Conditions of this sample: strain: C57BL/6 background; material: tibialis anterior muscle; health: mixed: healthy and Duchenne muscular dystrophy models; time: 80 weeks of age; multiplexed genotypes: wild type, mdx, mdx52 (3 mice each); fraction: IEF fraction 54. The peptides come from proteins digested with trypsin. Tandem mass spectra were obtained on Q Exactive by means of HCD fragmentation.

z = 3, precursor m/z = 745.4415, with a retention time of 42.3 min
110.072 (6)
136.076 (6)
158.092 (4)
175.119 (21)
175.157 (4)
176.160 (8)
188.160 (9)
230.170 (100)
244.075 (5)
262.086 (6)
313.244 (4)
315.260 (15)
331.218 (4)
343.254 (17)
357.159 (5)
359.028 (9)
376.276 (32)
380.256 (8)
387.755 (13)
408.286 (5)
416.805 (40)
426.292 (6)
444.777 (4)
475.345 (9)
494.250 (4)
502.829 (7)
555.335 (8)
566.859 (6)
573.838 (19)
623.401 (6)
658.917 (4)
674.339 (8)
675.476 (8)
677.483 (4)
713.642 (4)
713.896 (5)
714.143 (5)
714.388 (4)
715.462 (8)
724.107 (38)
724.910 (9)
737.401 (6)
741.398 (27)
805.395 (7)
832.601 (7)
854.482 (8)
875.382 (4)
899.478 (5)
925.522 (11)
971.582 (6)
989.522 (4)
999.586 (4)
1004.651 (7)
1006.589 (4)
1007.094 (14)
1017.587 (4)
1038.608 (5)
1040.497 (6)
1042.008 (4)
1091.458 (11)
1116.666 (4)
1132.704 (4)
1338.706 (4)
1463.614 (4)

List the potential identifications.
[TMT6plex]-LM[Oxidation]EADIAIQGDK[TMT6plex]VK[TMT6plex] - 99%

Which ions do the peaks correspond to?
230.170 -> intact tag; 416.805 -> y3++; 724.107 -> precursor-CH4SO+++; 376.276 -> y1; 741.398 -> b5-CH4SO; 343.254 -> b1; 315.260 -> a1; 925.522 -> b7-CH4SO; 475.345 -> y2; 715.462 -> y9++; 555.335 -> b3-CH4SO; 854.482 -> b6-CH4SO; 805.395 -> b5; 1004.651 -> y5; 502.829 -> y5++; 832.601 -> y3; 623.401 -> y7++; 566.859 -> y6++; 426.292 -> b2-CH4SO; 1038.608 -> b8-CH4SO; 989.522 -> b7; 658.917 -> y8++; 1338.706 -> b11-CH4SO; 1132.704 -> y6